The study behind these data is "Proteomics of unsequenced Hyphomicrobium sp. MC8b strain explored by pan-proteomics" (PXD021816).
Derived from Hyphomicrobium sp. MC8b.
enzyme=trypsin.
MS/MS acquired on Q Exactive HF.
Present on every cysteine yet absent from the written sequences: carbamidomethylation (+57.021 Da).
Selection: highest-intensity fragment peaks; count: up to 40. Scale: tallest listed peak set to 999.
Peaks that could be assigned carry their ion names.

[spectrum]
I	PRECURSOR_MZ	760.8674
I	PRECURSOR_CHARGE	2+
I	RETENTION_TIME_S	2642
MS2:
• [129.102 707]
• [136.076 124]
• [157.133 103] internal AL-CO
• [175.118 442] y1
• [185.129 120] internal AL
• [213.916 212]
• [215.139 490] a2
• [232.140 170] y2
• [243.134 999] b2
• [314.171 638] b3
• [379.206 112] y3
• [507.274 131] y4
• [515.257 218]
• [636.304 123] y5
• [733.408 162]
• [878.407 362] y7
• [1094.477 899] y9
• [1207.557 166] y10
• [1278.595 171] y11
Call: LEALSENQEQFGR
Assignment confidence: 99%
Modified residues: none | Explained intensity: 78% | Bonds covered: 9 of 12 | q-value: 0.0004 | Observed mass: 1519.720 Da | Order not fixed by the main ion series: L1-E2, S5-E6, N7-Q8